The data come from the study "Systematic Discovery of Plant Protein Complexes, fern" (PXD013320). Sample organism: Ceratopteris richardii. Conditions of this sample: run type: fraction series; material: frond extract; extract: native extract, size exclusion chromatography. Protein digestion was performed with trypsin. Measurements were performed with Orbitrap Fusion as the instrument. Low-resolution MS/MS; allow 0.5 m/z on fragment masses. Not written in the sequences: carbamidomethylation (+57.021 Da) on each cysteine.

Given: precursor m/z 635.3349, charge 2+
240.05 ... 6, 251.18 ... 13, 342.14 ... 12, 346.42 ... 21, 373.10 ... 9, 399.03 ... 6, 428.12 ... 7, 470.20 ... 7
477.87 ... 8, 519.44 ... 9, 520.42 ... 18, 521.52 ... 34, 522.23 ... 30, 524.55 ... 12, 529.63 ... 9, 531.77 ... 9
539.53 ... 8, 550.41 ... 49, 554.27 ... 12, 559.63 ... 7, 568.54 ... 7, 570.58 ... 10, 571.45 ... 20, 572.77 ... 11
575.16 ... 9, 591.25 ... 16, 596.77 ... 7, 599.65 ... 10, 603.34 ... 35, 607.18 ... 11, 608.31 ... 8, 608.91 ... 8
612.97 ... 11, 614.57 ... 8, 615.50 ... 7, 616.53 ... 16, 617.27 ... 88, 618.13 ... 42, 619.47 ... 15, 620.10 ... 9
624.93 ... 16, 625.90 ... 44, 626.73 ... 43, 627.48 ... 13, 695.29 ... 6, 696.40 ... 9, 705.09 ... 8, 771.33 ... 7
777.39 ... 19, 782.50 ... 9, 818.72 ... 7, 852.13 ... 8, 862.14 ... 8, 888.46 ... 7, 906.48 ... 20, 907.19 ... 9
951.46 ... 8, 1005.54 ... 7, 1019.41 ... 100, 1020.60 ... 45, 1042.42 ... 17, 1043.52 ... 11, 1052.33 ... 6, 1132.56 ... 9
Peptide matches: {"HIIEGTQACLK": 0.99}
Chemical formula: C54H92N16O17S | Precursor error: +0.4 ppm | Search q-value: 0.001 | Precursor neutral mass: 1268.655 Da
Peak annotations:
240.05 ... 6 none, 251.18 ... 13 b(2), 342.14 ... 12 none, 346.42 ... 21 b(3)-H2O, 373.10 ... 9 none, 399.03 ... 6 none, 428.12 ... 7 none, 470.20 ... 7 none
477.87 ... 8 none, 519.44 ... 9 none, 520.42 ... 18 none, 521.52 ... 34 none, 522.23 ... 30 none, 524.55 ... 12 none, 529.63 ... 9 none, 531.77 ... 9 none
539.53 ... 8 none, 550.41 ... 49 b(5), 554.27 ... 12 none, 559.63 ... 7 none, 568.54 ... 7 none, 570.58 ... 10 none, 571.45 ... 20 none, 572.77 ... 11 none
575.16 ... 9 none, 591.25 ... 16 none, 596.77 ... 7 none, 599.65 ... 10 none, 603.34 ... 35 none, 607.18 ... 11 none, 608.31 ... 8 none, 608.91 ... 8 none
612.97 ... 11 none, 614.57 ... 8 none, 615.50 ... 7 none, 616.53 ... 16 none, 617.27 ... 88 none, 618.13 ... 42 none, 619.47 ... 15 y(5), 620.10 ... 9 none
624.93 ... 16 none, 625.90 ... 44 p-H2O²⁺, 626.73 ... 43 none, 627.48 ... 13 none, 695.29 ... 6 none, 696.40 ... 9 none, 705.09 ... 8 none, 771.33 ... 7 none
777.39 ... 19 y(7), 782.50 ... 9 none, 818.72 ... 7 none, 852.13 ... 8 none, 862.14 ... 8 none, 888.46 ... 7 y(8)-H2O, 906.48 ... 20 y(8), 907.19 ... 9 none
951.46 ... 8 none, 1005.54 ... 7 none, 1019.41 ... 100 y(9), 1020.60 ... 45 y(9) 13C, 1042.42 ... 17 none, 1043.52 ... 11 none, 1052.33 ... 6 none, 1132.56 ... 9 y(10)